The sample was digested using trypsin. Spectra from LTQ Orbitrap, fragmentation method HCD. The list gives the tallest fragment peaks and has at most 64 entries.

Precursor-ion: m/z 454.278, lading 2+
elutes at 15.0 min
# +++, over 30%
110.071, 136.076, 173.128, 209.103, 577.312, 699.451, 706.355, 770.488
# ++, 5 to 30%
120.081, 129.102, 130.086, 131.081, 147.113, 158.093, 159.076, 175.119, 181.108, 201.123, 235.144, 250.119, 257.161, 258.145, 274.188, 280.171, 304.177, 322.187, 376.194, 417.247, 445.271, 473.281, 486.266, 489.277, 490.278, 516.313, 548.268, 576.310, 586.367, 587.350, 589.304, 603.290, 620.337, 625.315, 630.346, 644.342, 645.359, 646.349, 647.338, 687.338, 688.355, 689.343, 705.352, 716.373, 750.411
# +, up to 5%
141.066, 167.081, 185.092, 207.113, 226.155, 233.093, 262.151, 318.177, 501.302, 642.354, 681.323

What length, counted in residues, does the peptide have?
It has 8 residues.

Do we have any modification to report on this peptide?
No modification to report.

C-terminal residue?
Arginine (R)

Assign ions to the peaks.
y1 175.119, y2 274.188, y4 473.281, y5 586.367, y6 699.451, y7 770.488, b2 209.103, b3 322.187, y1-NH3 158.093, y2-NH3 257.161, b3-H2O 304.177, a2 181.108, precursor-H2O++ 445.271, Imm-H 110.071

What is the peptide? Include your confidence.
HALIQAVR
ID confidence: 0.99
Apparently also in the isolation window: SLESINSR, 2+, precursor 453.24. Ions: b2 201.123, y2 262.151, y3 376.194, y4 489.277, y5 576.310, y6 705.352